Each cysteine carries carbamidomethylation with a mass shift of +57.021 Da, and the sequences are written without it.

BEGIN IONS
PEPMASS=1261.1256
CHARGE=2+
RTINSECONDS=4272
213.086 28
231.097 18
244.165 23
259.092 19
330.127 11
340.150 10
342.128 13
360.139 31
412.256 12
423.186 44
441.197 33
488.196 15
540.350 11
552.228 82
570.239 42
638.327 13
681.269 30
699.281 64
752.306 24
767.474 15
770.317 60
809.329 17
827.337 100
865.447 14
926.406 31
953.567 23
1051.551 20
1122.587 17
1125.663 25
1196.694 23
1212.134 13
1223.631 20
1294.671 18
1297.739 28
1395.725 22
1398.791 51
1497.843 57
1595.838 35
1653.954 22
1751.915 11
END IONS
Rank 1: (-17.03)-QVETEEAGVVTTATASVNLKVS(+79.97)PK (almost certain, 99%)
Molecular formula: C105H178N27O42P; Theoretical neutral mass: 2520.2360 Da; Precursor mass error: +0.2 ppm; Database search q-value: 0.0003; Protein's organism: Homo sapiens; Measured neutral mass: 2520.237 Da; Order not shown by the fragments: Q1-E3, V10-T11, S16-V17, N18-L19, K20-S22, P23-K24
Labelled peaks: 213.09 [int ET-H2O], 231.10 [int ET], 244.17 [y2], 259.09 [int EE], 330.13 [int EEA], 340.15 [b3], 342.13 [int ETE-H2O], 360.14 [int ETE], 412.26 [y4-H3PO4], 423.19 [b4-H2O], 441.20 [b4], 540.35 [y5-H3PO4], 552.23 [b5-H2O], 570.24 [b5], 638.33 [y5], 681.27 [b6-H2O], 699.28 [b6], 752.31 [b7-H2O], 767.47 [y7-H3PO4], 770.32 [b7], 809.33 [b8-H2O], 827.34 [b8], 865.45 [y7], 926.41 [b9], 953.57 [y9-H3PO4], 1051.55 [y9], 1122.59 [y10], 1125.66 [y11-H3PO4], 1196.69 [y12-H3PO4], 1212.13 [precursor-H3PO4++], 1223.63 [y11], 1294.67 [y12], 1297.74 [y13-H3PO4], 1395.73 [y13], 1398.79 [y14-H3PO4], 1497.84 [y15-H3PO4], 1595.84 [y15], 1653.95 [y17-H3PO4], 1751.92 [y17]

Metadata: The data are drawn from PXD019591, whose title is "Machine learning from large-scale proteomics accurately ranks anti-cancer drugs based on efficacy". The sample derives from Homo sapiens. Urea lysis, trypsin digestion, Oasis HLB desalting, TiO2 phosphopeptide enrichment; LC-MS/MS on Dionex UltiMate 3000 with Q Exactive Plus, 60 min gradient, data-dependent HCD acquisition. Sample conditions: material: cancer cell line. The digesting enzyme was trypsin. Recorded on Q Exactive Plus.